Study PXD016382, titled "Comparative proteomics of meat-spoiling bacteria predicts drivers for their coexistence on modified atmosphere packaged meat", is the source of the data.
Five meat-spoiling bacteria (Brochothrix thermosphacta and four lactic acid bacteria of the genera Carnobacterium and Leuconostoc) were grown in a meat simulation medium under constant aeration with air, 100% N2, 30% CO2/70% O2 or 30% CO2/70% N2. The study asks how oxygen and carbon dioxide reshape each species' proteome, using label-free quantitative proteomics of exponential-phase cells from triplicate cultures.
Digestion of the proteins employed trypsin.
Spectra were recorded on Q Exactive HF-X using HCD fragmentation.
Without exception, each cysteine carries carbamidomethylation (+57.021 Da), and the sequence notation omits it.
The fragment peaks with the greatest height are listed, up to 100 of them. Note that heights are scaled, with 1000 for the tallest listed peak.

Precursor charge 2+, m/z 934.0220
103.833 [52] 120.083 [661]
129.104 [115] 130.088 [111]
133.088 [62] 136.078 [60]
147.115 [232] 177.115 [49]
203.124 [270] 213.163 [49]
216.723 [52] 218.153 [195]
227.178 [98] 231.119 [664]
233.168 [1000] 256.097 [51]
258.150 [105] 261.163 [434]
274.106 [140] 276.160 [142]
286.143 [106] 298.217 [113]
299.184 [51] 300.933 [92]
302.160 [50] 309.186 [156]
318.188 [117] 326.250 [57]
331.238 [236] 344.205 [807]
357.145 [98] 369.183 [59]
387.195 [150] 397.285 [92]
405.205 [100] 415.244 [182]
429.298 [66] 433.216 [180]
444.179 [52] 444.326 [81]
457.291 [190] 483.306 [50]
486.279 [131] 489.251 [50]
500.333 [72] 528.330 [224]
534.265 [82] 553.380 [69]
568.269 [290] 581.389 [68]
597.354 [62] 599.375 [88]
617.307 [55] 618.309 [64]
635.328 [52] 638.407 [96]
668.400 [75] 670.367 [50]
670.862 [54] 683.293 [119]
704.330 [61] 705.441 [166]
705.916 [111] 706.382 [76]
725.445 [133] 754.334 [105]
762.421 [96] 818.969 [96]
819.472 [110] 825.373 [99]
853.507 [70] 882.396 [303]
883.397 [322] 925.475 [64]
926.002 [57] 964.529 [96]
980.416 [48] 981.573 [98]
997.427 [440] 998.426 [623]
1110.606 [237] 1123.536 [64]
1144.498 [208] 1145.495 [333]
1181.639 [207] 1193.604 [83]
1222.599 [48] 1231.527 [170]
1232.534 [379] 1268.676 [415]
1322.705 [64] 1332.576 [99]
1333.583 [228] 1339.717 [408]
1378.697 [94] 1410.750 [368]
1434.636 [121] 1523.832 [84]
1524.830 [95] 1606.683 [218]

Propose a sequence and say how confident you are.
1) MVLLAASAEQQSGHILAK [99%]

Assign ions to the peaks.
y1-H2O (129.104); y1-NH3 (130.088); y1 (147.115); a2 (203.124); y2 (218.153); b2 (231.119); int. LLA (298.217); int. VLL (326.250); y3 (331.238); b3 (344.205); int. VLLA (397.285); a4 (429.298); y4 (444.326); b4 (457.291); a5 (500.333); b5 (528.330); y5 (581.389); y6 (638.407); y13(2+) (670.367); y7 (725.445); y15(2+) (762.421); y16(2+) (818.969); y16(2+) M+1 (819.472); y8 (853.507); y9-NH3 (964.529); y10 (1110.606); y11 (1181.639); y12 (1268.676); y13 (1339.717); y14 (1410.750); y15 (1523.832); y15 M+1 (1524.830)

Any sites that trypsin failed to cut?
Missed sites: 0.